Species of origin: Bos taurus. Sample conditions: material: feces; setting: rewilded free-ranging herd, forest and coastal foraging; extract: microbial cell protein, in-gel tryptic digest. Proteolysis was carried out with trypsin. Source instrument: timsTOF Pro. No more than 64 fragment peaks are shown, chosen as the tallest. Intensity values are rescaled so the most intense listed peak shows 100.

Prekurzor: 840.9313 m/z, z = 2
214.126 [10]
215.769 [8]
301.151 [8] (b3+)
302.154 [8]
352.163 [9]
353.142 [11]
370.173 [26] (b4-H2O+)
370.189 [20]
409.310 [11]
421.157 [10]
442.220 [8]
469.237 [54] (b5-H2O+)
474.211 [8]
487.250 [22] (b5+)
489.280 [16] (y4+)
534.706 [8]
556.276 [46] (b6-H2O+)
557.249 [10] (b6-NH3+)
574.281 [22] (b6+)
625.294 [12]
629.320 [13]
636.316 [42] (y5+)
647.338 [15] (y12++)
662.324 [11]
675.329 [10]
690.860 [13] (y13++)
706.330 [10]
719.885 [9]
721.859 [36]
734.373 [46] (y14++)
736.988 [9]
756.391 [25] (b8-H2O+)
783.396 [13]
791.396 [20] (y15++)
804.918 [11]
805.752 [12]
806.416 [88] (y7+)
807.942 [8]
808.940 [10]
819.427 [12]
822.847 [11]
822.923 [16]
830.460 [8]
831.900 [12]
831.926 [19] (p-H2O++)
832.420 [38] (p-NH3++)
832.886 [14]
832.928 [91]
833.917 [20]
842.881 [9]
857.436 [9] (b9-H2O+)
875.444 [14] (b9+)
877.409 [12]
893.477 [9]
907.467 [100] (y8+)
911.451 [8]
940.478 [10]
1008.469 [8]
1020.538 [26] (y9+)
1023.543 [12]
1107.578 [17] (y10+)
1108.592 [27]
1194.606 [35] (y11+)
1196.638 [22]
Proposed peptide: VNSSVSSLTGLM(ox)SNIR
P(correct): 0.99
PTMs: oxidation on M12
Formula: C68H121N21O26S
Monoisotopic mass: 1679.8512 Da
Share of listed intensity explained: 55%
Backbone bonds with an ion: 11 of 15
Protein: BPI fold containing family A, member 2C (BSP30C, Q0PH99)
Precursor neutral mass: 1679.848 Da
Termini: one end was not made by the enzyme
Stretches of unproven order: G10-L11, S13-R16